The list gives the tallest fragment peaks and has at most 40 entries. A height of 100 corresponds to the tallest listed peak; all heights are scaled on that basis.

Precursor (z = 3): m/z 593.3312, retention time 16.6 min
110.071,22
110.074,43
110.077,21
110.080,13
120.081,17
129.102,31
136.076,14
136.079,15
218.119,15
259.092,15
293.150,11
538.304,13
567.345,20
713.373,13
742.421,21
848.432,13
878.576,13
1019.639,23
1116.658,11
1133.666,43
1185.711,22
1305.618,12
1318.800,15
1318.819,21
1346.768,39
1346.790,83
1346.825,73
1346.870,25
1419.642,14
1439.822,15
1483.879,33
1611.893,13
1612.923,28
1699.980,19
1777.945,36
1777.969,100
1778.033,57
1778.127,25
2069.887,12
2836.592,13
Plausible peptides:
1. VPRRVINAINVNHEF (probable, 90%)
PTMs: none | Calculated mass: 1776.9747 Da | Precursor mass error: -1.7 ppm | Explained intensity: 41% | Cleavages seen: 6 of 14 | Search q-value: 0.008 | Protein's organism: Homo sapiens | Order not shown by the fragments: V1-R3, R4-I9, V11-N12
Ion assignments: 713.373 is y12++, 1019.639 is b9, 1133.666 is b10, 567.345 is b10++, 1346.790 is b12, 1483.879 is b13, 742.421 is b13++, 1612.923 is b14, 1116.658 is b10-NH3, 1318.800 is a12, 1777.969 is p, 110.071 is imm(H), 120.081 is imm(F)

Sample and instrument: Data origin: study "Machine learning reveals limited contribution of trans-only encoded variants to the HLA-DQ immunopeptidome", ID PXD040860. Source species: Homo sapiens. Peptides analyzed as is, no protease digest. The experiment used TripleTOF 5600 as its mass spectrometer.